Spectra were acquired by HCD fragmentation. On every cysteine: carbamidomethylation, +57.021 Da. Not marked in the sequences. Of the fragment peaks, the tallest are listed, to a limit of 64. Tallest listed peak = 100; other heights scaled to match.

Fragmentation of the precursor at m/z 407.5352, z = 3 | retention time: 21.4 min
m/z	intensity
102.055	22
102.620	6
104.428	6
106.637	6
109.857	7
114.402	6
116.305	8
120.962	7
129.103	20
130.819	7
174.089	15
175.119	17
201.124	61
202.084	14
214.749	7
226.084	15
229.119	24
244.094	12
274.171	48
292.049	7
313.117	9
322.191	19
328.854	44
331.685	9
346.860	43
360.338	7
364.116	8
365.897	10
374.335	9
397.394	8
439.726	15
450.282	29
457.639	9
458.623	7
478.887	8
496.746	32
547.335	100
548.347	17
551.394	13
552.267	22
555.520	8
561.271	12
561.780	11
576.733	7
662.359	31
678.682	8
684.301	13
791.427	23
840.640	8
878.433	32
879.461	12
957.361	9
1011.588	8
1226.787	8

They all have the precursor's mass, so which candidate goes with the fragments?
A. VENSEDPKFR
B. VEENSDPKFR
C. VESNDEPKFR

The answer is A.

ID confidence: 99%
Fragment matches:
y4: 547.335
a2: 201.124
y4^2: 274.171
y7: 878.433
y8^2: 496.746
y5: 662.359
y3: 450.282
b2: 229.119
imm E: 102.055
y9-18^2: 552.267
y2: 322.191
y1: 175.119
y7^2: 439.726
int. NS-28: 174.089
int. EN-18: 226.084
int. NS: 202.084
int. EN: 244.094
y9^2: 561.271
y5^2: 331.685